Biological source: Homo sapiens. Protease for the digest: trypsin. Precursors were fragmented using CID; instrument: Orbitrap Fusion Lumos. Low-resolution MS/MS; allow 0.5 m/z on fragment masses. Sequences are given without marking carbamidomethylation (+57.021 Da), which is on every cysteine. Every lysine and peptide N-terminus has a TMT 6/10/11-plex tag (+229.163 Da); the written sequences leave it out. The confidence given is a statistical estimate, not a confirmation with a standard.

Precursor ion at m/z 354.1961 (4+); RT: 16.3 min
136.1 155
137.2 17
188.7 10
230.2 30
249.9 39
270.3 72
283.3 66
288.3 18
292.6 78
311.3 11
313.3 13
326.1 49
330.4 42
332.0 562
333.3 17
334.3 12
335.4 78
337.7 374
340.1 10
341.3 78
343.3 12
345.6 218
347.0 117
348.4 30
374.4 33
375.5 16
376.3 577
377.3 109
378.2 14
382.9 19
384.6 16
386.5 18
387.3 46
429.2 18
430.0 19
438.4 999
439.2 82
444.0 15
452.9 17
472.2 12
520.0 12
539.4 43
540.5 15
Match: FYGMFYK [0.99]
Elemental formula: C65[13C]8H102N10[15N]2O14S
Monoisotopic mass: 1412.7568 Da
Precursor mass error: -1.1 ppm
Intensity explained: 20%
Bonds covered: 2 of 6
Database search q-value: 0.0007
Order not shown by the fragments: F1-F5
Annotated peaks: 376.3 (y(1)), 539.4 (y(2)), 270.3 (y(2)++), 136.1 (Imm-Y)